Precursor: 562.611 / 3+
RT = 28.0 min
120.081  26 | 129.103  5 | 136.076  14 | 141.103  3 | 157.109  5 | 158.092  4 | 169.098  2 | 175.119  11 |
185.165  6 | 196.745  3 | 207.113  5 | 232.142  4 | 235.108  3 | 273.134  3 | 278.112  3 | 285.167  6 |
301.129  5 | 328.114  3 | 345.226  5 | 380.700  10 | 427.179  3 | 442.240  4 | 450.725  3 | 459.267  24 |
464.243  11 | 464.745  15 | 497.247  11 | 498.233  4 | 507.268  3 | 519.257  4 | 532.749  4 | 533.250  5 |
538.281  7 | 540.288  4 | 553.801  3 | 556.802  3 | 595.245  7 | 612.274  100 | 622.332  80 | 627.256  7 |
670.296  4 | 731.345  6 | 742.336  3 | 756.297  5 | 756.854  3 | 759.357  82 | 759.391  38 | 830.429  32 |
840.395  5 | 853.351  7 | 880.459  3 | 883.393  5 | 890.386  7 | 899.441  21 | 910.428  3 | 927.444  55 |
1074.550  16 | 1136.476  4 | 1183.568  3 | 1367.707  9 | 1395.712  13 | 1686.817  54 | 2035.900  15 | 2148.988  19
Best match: RQPDDFPAHYNLGR (confidence 0.99)
Bond coverage: 11 of 13; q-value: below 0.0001; Order not fixed by the main ion series: R1-Q2, P3-D4
Matched peaks: 612.274 is b5 | 622.332 is y5 | 927.444 is b8 | 759.391 is y6 | 830.429 is y7 | 120.081 is Imm-F | 459.267 is y4 | 899.441 is a8 | 1074.550 is y9 | 136.076 is Imm-Y | 497.247 is b4 | 175.119 is y1 | 464.243 is y8++ | 595.245 is b5-NH3 | 285.167 is b2 | 157.109 is y1-H2O | 345.226 is y3 | 301.129 is internal-HY | 232.142 is y2 | 442.240 is y4-NH3 | 158.092 is y1-NH3 | 532.749 is b9++ | 328.114 is internal-PDD | 278.112 is internal-YN | 273.134 is internal-HY-CO | 756.854 is y13-NH3++ | 141.103 is internal-PA-CO | 169.098 is internal-PA
Looks chimeric with: VLNRPGGFRDPGEPEEYC[Carbamidomethyl]R [z=4] - 627.256 is y4 | 756.297 is y5 | 853.351 is y6 | 1136.476 is y9 | 1395.712 is b13 | 2035.900 is y17 | 2148.988 is y18

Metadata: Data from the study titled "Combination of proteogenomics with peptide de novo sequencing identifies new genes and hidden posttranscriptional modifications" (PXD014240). The sample is from Sordaria macrospora. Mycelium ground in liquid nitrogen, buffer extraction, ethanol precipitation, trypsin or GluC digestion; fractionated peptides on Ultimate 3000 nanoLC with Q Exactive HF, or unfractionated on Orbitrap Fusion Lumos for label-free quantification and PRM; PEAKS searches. Protein cleavage by trypsin.